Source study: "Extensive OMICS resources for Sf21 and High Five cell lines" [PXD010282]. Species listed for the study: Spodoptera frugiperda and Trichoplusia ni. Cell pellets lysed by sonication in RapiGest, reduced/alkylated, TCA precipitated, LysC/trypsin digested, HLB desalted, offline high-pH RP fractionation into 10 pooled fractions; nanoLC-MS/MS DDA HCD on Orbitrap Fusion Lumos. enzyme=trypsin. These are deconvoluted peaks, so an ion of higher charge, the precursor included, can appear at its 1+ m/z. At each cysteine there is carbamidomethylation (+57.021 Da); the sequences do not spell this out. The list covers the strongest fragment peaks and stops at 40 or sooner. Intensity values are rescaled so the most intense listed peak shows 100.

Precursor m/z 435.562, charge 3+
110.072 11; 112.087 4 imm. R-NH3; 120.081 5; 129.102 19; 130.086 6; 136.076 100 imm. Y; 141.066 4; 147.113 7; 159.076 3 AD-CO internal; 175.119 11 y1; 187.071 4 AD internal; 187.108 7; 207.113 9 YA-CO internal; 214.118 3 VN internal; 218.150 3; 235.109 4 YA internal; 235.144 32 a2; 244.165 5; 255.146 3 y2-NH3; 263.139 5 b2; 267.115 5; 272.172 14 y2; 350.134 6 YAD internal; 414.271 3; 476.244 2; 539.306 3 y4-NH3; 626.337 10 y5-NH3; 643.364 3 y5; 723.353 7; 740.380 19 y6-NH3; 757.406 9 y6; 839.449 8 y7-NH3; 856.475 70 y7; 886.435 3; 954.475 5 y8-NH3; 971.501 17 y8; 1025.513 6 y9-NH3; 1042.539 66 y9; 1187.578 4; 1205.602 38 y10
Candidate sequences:
#1 VYADVNSQRPR, 99%
Theoretical neutral mass: 1303.6633 Da | Explained intensity: 83% | Precursor neutral mass: 1303.664 Da | Stretches of unproven order: S7-R9